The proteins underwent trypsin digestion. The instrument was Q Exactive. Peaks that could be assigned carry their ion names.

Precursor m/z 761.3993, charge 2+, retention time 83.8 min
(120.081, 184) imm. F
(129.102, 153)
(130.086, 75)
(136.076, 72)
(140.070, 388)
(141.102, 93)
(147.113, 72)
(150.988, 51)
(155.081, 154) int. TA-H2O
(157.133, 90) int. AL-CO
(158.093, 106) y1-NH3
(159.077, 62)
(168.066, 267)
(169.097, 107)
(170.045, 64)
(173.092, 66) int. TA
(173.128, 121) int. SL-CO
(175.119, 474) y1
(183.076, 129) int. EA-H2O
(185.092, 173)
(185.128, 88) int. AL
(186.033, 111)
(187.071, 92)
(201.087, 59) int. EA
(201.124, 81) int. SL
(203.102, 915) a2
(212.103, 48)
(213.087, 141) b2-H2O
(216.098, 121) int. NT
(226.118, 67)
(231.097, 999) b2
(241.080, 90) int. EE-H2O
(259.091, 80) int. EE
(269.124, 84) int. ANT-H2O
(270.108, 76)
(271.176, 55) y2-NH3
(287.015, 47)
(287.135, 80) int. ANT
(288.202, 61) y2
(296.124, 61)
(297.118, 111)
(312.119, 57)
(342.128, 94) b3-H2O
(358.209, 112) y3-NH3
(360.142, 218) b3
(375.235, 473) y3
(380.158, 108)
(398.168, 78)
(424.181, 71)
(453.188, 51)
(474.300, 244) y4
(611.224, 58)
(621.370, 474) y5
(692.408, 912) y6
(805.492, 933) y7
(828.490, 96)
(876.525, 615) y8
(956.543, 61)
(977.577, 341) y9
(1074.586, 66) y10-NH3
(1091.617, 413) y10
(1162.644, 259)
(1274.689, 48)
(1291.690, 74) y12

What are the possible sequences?
TEEANTALAFVSLR, 99%

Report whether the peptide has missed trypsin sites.
None were missed.

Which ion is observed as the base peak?
mz=231.097; ion=b2; description=the first 2 residues (TE), charge 1+